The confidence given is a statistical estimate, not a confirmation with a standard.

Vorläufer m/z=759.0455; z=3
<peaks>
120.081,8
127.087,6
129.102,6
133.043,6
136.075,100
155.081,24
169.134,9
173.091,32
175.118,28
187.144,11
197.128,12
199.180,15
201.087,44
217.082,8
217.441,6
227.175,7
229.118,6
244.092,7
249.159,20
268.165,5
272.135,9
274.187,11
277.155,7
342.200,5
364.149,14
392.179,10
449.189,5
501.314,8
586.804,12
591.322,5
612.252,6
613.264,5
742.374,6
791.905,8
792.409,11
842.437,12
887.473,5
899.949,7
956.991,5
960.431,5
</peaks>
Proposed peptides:
1. AEYLDTPVVDEREQEVLNR (0.99)
Mass error: +0.8 ppm | Protein: Lon protease (lon, B4EU55) | Protein positions: 114-132 | Species: Proteus mirabilis
Peaks accounted for:
136.075,Y immonium
169.134,int PV-CO
173.091,a2
175.118,y1
197.128,int PV
201.087,b2
217.082,int DT
229.118,int LD
249.159,int YL-CO
272.135,y2-NH3
277.155,int YL
342.200,int EVL
364.149,b3
392.179,int YLD
501.314,y4
586.804,y9²⁺
791.905,y13²⁺
792.409,y13²⁺ iso1
842.437,y14²⁺
899.949,y15²⁺

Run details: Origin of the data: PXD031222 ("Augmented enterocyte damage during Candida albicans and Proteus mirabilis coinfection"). The study covers Candida albicans and Proteus mirabilis HI4320. Experimental condition: strain: HI4320; medium: KBM cell culture medium; treatment: none (unconditioned medium); time: 5 h. Protein digestion was performed with trypsin. The mass spectrometer was Q Exactive HF.